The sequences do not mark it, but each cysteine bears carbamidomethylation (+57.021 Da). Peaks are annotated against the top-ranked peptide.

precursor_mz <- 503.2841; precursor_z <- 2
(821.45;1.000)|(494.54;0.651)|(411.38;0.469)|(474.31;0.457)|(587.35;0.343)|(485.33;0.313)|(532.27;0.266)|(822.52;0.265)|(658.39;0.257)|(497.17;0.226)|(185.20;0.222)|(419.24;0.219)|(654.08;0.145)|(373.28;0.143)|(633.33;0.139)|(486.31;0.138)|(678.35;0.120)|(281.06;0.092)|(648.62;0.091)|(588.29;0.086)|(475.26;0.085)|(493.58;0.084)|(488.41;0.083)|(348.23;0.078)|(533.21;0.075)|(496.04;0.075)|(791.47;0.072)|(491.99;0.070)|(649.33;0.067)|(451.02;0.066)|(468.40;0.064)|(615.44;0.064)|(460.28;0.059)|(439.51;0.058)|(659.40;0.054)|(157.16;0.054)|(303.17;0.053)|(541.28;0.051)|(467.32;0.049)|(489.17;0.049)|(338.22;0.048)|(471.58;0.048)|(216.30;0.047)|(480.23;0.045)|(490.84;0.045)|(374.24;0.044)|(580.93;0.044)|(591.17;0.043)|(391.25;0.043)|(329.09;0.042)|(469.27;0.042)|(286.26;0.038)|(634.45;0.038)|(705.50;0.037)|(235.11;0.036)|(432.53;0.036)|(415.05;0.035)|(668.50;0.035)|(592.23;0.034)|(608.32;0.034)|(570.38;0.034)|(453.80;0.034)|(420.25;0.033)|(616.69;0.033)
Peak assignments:
y3: 373.28
y4: 474.31
y5: 587.35
y6: 658.39
y7: 821.45
y7++: 411.38
b2: 185.20
b3: 348.23
b4: 419.24
b5: 532.27
b6: 633.33
y5-NH3: 570.38
b6-H2O: 615.44
a2: 157.16
a4: 391.25
prec-H2O++: 494.54
y3 isotope: 374.24
b4 isotope: 420.25
y4 isotope: 475.26
b5 isotope: 533.21
y5 isotope: 588.29
b6 isotope: 634.45
y6 isotope: 659.40
y7 isotope: 822.52
Rank 1: LAYAITPEK, 0.99
Precursor error: -0.6 ppm
Intensity explained: 65%
Backbone bonds with an ion: 5 of 8
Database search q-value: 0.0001
From protein: Sodium-dependent dopamine transporter (Slc6a3, Q61327)
Taxon: Mus musculus
Precursor neutral mass: 1004.554 Da

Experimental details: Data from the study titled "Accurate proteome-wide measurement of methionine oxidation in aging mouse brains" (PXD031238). Sampled organism(s): Mus musculus. Protease for the digest: trypsin. The fragmentation method was CID, and the measurements were made on Orbitrap Fusion Lumos. Low-resolution MS/MS; allow 0.5 m/z on fragment masses.